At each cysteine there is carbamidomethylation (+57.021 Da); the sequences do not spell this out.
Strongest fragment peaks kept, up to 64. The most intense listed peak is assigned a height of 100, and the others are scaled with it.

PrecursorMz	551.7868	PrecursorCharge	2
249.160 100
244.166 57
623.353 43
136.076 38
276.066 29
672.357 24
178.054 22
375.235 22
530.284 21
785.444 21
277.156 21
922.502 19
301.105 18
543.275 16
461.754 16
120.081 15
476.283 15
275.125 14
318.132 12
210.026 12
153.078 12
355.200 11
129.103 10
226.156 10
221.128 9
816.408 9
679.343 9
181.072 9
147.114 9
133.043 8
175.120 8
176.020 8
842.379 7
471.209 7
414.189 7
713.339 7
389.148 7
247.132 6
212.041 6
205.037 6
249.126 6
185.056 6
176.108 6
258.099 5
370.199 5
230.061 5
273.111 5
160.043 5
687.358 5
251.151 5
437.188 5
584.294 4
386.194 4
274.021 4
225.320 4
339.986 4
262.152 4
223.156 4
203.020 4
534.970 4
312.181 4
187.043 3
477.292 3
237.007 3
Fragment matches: y1 at 147.114; y2 at 244.166; y6 at 672.357; y7 at 785.444; y8 at 922.502; y8++ at 461.754; b1 at 181.072; b2 at 318.132; y1-H2O at 129.103; y2-H2O at 226.156; y3-H2O at 355.200; a1 at 153.078; precursor-NH3++ at 543.275
Sequence: (carb)-HHLGLEEPK
Probability: 0.85
Mods: carbamylation on the N-terminus
Formula: C48H75N15O15
Error: +2.1 ppm
Backbone bonds with an ion: 5 of 8
From protein: Insulin-like growth factor-binding protein 2 (IGFBP2, P18065)
Precursor neutral mass: 1101.559 Da
Residues the ladder does not order: G4-E7

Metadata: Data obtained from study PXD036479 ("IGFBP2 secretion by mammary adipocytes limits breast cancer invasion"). Sample from Homo sapiens. Sample details: material: conditioned medium; extract: GFP-trap immunoprecipitation after DTBP cross-linking. The digesting enzyme was trypsin. Spectra from Q Exactive HF, fragmentation method HCD.